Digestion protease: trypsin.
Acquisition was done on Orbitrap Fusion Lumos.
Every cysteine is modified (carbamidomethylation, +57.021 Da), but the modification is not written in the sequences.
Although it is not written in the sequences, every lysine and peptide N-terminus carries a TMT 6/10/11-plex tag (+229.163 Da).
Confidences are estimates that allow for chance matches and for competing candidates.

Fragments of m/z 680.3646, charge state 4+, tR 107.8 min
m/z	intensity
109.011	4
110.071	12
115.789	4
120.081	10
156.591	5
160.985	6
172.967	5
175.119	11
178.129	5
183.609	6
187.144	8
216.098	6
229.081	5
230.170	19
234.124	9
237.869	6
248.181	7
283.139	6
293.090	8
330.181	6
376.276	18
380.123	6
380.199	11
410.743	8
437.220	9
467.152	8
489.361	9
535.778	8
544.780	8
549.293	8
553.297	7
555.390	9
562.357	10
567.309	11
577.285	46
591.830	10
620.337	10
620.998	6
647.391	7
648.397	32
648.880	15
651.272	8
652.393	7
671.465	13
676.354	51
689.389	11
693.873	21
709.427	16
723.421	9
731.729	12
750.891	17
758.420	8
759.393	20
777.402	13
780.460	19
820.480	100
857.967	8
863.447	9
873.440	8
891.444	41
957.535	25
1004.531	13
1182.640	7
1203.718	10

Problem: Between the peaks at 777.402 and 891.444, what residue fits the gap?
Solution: The separation is 114.042, consistent with asparagine (N) at residue mass 114.043.

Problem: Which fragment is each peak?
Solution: [(820.480, "y8"), (676.354, "b4"), (577.285, "b3"), (891.444, "b6"), (957.535, "y9"), (693.873, "y13 2+"), (759.393, "b5-H2O"), (230.170, "cleaved tag"), (750.891, "y14 2+"), (777.402, "b5"), (1004.531, "b7"), (110.071, "imm H"), (175.119, "y1"), (120.081, "imm F"), (620.337, "y12 2+"), (591.830, "y11 2+"), (863.447, "a6"), (723.421, "y7"), (873.440, "b6-H2O"), (410.743, "y8 2+"), (549.293, "a3"), (857.967, "y16 2+"), (1182.640, "y11"), (652.393, "y6"), (216.098, "int. TN"), (283.139, "int. GPQ")]

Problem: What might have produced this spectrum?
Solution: DTMVTNLTLNFGPQHPAAHGVLR
Certainty: high, 99%